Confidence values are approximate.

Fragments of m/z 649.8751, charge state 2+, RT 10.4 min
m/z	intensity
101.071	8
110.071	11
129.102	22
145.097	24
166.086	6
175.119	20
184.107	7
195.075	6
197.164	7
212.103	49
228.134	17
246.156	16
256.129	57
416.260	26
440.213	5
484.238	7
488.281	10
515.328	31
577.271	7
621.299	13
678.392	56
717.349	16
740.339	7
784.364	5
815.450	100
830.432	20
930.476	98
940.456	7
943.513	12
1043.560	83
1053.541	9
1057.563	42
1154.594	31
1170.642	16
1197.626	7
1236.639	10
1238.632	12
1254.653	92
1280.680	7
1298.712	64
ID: KINLLNDLEAR - good
Chemical formula: C56H99N17O18; Theoretical neutral mass: 1297.7354 Da; Bonds covered: 8 of 10; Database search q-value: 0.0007; Measured neutral mass: 1297.736 Da; Order not shown by the fragments: N6-D7, L8-E9
What each peak is: 175.12 y_1; 246.16 y_2; 488.28 y_4; 717.35 y_6; 830.43 y_7; 943.51 y_8; 1057.56 y_9; 1170.64 y_10

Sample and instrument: Peptides were produced with trypsin as the protease. Spectra were acquired on Orbitrap Fusion Lumos.